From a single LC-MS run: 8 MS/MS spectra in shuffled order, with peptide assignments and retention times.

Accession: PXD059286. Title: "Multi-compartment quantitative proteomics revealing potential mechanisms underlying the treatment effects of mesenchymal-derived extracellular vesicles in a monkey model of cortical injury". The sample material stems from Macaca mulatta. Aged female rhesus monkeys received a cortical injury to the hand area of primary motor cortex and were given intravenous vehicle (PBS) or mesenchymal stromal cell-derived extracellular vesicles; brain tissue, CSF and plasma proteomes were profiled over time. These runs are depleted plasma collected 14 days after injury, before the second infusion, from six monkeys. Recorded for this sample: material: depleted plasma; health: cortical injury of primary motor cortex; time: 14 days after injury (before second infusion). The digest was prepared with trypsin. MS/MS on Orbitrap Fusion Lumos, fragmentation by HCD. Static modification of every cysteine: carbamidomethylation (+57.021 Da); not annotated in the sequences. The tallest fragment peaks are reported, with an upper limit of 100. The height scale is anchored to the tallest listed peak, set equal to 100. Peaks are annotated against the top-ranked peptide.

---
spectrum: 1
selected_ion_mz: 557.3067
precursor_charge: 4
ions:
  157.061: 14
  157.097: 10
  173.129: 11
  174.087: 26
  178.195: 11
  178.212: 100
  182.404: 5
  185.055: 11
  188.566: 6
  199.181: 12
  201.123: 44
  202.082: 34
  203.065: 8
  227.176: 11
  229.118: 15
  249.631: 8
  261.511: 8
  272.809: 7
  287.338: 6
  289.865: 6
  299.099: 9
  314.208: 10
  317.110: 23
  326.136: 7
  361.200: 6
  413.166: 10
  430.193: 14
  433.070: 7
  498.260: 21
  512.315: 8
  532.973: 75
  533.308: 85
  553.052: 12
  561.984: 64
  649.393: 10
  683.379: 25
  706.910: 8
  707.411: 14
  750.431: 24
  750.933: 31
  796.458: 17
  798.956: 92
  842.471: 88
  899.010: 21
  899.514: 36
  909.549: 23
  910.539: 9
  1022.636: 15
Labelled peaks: 173.13 is int LS-CO; 174.09 is a2; 185.06 is b2-NH3; 199.18 is int LL-CO; 201.12 is int LS; 202.08 is b2; 203.07 is int SD; 227.18 is int LL; 229.12 is int DL; 249.63 is y3^2+; 299.10 is b3-H2O; 314.21 is int LLS; 317.11 is b3; 361.20 is y2; 413.17 is b4-NH3; 430.19 is b4; 498.26 is y3; 532.97 is y13^3+; 533.31 is y13^3+ iso1; 553.05 is prec-NH3^4+; 561.98 is y14^3+; 649.39 is y10^2+; 683.38 is y5; 706.91 is y11^2+; 750.43 is y12^2+; 750.93 is y12^2+ iso1; 796.46 is y6; 798.96 is y13^2+; 842.47 is y14^2+; 899.01 is y15^2+; 899.51 is y15^2+ iso1; 909.55 is y7; 1022.64 is y8
Best hit: NSDLLSPSDFKIILGKHWR
Confidence: 0.99
Runners-up: none close
Recorded at 109.0 min

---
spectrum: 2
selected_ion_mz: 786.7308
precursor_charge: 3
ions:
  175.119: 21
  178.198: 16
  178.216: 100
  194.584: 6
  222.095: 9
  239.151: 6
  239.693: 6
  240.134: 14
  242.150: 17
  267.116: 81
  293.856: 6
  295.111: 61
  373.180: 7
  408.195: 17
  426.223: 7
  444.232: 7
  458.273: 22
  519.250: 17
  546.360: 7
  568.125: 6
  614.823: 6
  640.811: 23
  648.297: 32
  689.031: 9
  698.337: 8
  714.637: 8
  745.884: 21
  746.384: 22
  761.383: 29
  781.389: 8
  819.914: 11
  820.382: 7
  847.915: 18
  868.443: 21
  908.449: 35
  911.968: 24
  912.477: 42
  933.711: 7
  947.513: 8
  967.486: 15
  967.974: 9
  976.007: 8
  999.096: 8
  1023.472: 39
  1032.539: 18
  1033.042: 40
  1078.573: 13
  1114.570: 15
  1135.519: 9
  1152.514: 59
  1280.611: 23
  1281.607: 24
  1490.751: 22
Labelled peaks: 175.12 is y1; 242.15 is int LQ; 267.12 is a2; 295.11 is b2; 373.18 is y3-H2O; 408.20 is b3; 519.25 is y4; 640.81 is y10^2+; 648.30 is y5; 745.88 is y12^2+; 746.38 is y12^2+ iso1; 761.38 is y6; 847.92 is y14^2+; 868.44 is b7; 908.45 is y7; 911.97 is y15^2+; 912.48 is y15^2+ iso1; 967.49 is y16-NH3^2+; 976.01 is y16^2+; 1023.47 is y8; 1032.54 is y17^2+; 1033.04 is y17^2+ iso1; 1078.57 is b9; 1152.51 is y9; 1280.61 is y10; 1281.61 is y10 iso1; 1490.75 is y12
Best hit: MYLQKGFPIKEDFLEQSER
Confidence: 0.99
Runners-up: none close
Recorded at 91.5 min

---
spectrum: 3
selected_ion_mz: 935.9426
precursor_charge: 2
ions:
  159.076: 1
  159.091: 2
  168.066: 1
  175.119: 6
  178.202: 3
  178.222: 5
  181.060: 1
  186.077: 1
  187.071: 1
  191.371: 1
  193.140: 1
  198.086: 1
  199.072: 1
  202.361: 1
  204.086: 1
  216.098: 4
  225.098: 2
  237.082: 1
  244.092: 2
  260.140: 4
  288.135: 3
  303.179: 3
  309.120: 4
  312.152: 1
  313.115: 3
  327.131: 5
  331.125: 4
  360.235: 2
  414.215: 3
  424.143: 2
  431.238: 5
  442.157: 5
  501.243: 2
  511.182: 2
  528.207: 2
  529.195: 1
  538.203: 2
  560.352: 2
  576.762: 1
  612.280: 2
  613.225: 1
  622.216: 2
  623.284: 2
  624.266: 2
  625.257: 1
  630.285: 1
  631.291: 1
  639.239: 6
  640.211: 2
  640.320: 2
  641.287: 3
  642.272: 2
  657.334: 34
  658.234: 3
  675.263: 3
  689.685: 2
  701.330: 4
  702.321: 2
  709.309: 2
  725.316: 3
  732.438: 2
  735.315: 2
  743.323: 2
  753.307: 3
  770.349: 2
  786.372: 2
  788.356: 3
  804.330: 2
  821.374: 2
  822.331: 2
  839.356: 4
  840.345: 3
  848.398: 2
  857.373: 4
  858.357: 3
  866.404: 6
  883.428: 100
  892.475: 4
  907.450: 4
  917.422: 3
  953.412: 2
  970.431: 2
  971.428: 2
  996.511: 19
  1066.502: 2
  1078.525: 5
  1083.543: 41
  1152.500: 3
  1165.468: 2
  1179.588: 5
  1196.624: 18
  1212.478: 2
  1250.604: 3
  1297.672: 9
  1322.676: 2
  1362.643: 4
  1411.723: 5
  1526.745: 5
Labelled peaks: 175.12 is y1; 198.09 is int SQ-H2O; 199.07 is b2-H2O; 216.10 is int SQ; 244.09 is int QD; 303.18 is y2; 313.12 is int SQD-H2O; 327.13 is b3-H2O; 331.13 is int SQD; 414.22 is y3-NH3; 431.24 is y3; 442.16 is b4-H2O; 657.33 is y5; 658.23 is b6-NH3; 675.26 is b6; 786.37 is y6; 788.36 is b7; 857.37 is b8-H2O; 858.36 is b8-NH3; 866.40 is y7-NH3; 883.43 is y7; 970.43 is b9-H2O; 971.43 is b9-NH3; 996.51 is y8; 1066.50 is y9-NH3; 1083.54 is y9; 1179.59 is y10-NH3; 1196.62 is y10; 1297.67 is y11; 1411.72 is y12; 1526.75 is y13
Best hit: ESQDNTLSLPEPEQQR
Confidence: 0.99
Runners-up: none close
Recorded at 61.8 min

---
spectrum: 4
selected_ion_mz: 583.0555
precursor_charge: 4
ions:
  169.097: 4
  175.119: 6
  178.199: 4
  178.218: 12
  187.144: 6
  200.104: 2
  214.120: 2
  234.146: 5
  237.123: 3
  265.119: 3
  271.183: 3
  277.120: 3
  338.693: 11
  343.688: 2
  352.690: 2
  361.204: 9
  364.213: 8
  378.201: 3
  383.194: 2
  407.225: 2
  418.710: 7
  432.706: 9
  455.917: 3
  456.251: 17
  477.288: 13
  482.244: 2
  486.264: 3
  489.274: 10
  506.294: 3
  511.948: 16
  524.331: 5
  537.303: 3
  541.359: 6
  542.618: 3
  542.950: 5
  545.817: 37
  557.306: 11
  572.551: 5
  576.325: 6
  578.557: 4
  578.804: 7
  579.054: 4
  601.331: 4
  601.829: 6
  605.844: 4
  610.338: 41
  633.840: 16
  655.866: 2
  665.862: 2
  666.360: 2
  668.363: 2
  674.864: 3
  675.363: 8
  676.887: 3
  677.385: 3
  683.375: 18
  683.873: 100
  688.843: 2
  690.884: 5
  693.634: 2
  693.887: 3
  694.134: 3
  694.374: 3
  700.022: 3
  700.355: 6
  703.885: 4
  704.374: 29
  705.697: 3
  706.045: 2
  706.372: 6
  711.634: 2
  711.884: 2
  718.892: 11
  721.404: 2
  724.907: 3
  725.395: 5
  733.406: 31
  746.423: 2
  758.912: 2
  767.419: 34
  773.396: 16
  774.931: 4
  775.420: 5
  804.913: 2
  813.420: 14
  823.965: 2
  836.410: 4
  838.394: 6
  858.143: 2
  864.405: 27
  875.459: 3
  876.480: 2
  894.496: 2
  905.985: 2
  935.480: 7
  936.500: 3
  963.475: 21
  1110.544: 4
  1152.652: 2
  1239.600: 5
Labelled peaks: 175.12 is y1; 187.14 is a2; 271.18 is y4^2+; 277.12 is int FE; 343.69 is b6-H2O^2+; 352.69 is b6^2+; 364.21 is y9^3+; 407.23 is y10^3+; 432.71 is b7^2+; 456.25 is y11^3+; 477.29 is y8^2+; 482.24 is b8^2+; 486.26 is b4; 489.27 is y12^3+; 524.33 is y4-NH3; 537.30 is y9-NH3^2+; 541.36 is y4; 542.62 is y13^3+; 542.95 is y13^3+ iso1; 545.82 is y9^2+; 557.31 is b5; 578.56 is prec-H2O^4+; 578.80 is prec-NH3^4+; 579.05 is prec-NH3^4+ iso1; 601.33 is y10-H2O^2+; 601.83 is y10-NH3^2+; 610.34 is y10^2+; 674.86 is y11-H2O^2+; 675.36 is y11-NH3^2+; 683.87 is y11^2+; 704.37 is b6; 705.70 is y17^3+; 733.41 is y12^2+; 804.91 is y13-NH3^2+; 813.42 is y13^2+; 836.41 is a7; 838.39 is b14^2+; 864.41 is b7; 935.48 is a8; 963.48 is b8; 1110.54 is b9
Best hit: TIRDAFCVFEHNQGLPLRR
Confidence: 0.99
Runners-up: none close
Recorded at 83.9 min

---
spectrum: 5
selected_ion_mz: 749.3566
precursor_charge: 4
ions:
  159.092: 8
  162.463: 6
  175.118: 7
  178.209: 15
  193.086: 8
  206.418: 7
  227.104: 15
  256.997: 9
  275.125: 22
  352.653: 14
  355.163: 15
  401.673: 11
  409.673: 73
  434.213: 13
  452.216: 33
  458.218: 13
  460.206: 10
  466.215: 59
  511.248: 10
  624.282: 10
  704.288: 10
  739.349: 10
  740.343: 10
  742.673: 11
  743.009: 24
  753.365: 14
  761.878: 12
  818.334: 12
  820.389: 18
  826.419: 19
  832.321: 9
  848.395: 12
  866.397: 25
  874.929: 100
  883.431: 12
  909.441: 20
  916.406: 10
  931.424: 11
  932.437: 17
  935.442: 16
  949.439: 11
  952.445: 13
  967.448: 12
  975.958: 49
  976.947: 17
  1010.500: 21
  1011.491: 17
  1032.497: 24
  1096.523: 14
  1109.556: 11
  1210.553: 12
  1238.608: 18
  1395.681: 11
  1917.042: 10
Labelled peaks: 227.10 is int PE; 275.13 is b2; 352.65 is b6^2+; 355.16 is int PEQ; 409.67 is b7^2+; 460.21 is b4; 466.22 is b8^2+; 704.29 is b6; 753.37 is y13-NH3^2+; 761.88 is y13^2+; 818.33 is b7; 866.40 is y15-NH3^2+; 874.93 is y15^2+; 909.44 is y7; 931.42 is b8; 932.44 is y16^2+; 967.45 is y17-NH3^2+; 975.96 is y17^2+; 1010.50 is y8; 1032.50 is y18^2+; 1109.56 is y9; 1210.55 is y21-H2O^2+; 1238.61 is y10
Best hit: HHQGPM(+15.99)NLLSDPEQGVEVTGQYEREK
Confidence: 0.99
Runners-up: none close
Recorded at 68.2 min

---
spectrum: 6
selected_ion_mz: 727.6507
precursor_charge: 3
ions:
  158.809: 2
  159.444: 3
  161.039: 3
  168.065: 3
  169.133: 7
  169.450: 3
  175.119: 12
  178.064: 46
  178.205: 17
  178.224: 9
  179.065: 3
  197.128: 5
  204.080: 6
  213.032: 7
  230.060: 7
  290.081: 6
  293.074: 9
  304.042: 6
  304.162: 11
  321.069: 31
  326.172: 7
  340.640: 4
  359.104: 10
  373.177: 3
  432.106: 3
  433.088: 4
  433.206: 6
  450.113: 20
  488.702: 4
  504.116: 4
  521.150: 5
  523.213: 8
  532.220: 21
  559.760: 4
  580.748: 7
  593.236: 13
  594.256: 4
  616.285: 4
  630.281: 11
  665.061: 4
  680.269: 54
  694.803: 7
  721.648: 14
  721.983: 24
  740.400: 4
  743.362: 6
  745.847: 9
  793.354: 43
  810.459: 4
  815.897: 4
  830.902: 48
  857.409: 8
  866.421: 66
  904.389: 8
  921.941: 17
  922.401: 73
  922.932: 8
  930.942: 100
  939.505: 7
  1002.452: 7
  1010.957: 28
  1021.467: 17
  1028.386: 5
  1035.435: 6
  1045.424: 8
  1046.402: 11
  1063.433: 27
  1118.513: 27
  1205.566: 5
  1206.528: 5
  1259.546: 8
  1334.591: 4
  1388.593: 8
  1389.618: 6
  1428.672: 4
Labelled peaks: 169.13 is int PV-CO; 175.12 is y1; 197.13 is int PV; 290.08 is int CE; 293.07 is a2; 304.16 is y2; 321.07 is b2; 326.17 is int PVE; 340.64 is y5^2+; 432.11 is b3-H2O; 433.21 is y3; 450.11 is b3; 488.70 is b8^2+; 521.15 is b4; 523.21 is b9-H2O^2+; 532.22 is b9^2+; 559.76 is y9^2+; 580.75 is b10^2+; 593.24 is y4; 630.28 is b11^2+; 680.27 is y5; 694.80 is b12^2+; 721.65 is prec-H2O^3+; 721.98 is prec-NH3^3+; 745.85 is y12^2+; 793.35 is y6; 830.90 is y14^2+; 857.41 is y15-H2O^2+; 866.42 is y15^2+; 904.39 is y7-H2O; 921.94 is y16-H2O^2+; 922.40 is y7; 930.94 is y16^2+; 1002.45 is y17-NH3^2+; 1010.96 is y17^2+; 1021.47 is y8; 1035.44 is a9; 1045.42 is b9-H2O; 1046.40 is b9-NH3; 1063.43 is b9; 1118.51 is y9; 1259.55 is b11; 1334.59 is y11; 1388.59 is b12
Best hit: CCEAGLRESPVELSCEER
Confidence: 0.99
Runners-up: none close
Recorded at 51.5 min

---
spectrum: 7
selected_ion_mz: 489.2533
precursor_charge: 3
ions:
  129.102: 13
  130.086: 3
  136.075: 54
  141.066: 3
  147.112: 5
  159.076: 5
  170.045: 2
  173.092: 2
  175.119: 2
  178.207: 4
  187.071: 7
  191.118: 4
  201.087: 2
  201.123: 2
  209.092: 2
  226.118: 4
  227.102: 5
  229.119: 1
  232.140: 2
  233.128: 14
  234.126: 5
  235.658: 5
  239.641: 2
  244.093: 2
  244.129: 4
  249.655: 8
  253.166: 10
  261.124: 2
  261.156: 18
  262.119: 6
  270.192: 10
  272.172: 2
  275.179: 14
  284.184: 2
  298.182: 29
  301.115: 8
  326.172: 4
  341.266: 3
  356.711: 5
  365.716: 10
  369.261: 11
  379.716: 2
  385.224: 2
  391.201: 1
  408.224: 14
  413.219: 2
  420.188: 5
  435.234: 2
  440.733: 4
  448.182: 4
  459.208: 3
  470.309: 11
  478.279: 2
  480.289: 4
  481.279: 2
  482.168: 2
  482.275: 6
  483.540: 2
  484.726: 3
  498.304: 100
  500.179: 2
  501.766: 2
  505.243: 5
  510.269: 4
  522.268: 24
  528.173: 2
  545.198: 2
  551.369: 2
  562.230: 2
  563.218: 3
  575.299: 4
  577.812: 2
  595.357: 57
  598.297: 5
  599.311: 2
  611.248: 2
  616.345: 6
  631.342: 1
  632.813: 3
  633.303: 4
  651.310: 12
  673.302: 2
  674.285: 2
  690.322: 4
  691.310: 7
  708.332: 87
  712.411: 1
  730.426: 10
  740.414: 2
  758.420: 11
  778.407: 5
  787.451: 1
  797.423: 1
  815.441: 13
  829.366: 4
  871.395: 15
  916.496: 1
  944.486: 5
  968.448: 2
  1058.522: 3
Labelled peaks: 129.10 is y1-H2O; 130.09 is y1-NH3; 136.08 is immonium Y; 147.11 is y1; 159.08 is int GE-CO; 187.07 is int GE; 201.12 is int VE-CO; 209.09 is int EP-H2O; 227.10 is int EP; 229.12 is int VE; 233.13 is int PY-CO; 234.13 is int NF-CO; 244.09 is int EN; 244.13 is y2-NH3; 249.66 is b4^2+; 253.17 is b2-NH3; 261.12 is int PY; 261.16 is y2; 262.12 is int NF; 270.19 is b2; 298.18 is b5^2+; 301.12 is int GEN; 326.17 is int VEP; 341.27 is a3; 369.26 is b3; 379.72 is b6^2+; 391.20 is y3-NH3; 408.22 is y3; 448.18 is int GENF; 470.31 is a4; 480.29 is b4-H2O; 481.28 is b4-NH3; 482.28 is int RVEP; 484.73 is y8^2+; 498.30 is b4; 505.24 is y4-NH3; 522.27 is y4; 595.36 is b5; 633.30 is y5-H2O; 651.31 is y5; 690.32 is y6-H2O; 691.31 is y6-NH3; 708.33 is y6; 730.43 is a6; 740.41 is b6-H2O; 758.42 is b6; 787.45 is a7; 797.42 is b7-H2O; 815.44 is b7; 871.40 is y7; 944.49 is b8; 968.45 is y8; 1058.52 is b9
Best hit: LRVEPYGENFNK
Confidence: 0.99
Runners-up: none close
Recorded at 45.1 min

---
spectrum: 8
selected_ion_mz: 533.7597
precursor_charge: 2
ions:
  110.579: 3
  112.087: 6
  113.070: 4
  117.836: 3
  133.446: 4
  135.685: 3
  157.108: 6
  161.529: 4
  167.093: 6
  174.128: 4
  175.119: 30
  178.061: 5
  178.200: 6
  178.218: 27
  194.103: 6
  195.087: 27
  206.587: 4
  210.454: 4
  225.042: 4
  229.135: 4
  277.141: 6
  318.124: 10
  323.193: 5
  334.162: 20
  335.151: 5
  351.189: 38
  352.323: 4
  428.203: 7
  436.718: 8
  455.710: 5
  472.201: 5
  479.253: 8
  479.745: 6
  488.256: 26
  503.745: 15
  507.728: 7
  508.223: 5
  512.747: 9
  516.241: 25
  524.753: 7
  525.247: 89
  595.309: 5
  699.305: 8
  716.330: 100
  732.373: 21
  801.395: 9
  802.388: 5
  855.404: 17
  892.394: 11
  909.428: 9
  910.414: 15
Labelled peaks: 112.09 is immonium R-NH3; 157.11 is y1-H2O; 167.09 is a2; 175.12 is y1; 195.09 is b2; 318.12 is y2-NH3; 323.19 is a3; 334.16 is b3-NH3; 335.15 is y2; 351.19 is b3; 428.20 is y6-NH3^2+; 436.72 is y6^2+; 472.20 is y3; 524.75 is prec-H2O^2+; 525.25 is prec-NH3^2+; 595.31 is b5; 699.31 is y5-NH3; 716.33 is y5; 732.37 is b6; 855.40 is y6-NH3; 892.39 is b7
Best hit: GHRPFHCR
Confidence: 0.99
Runners-up: none close
Recorded at 20.9 min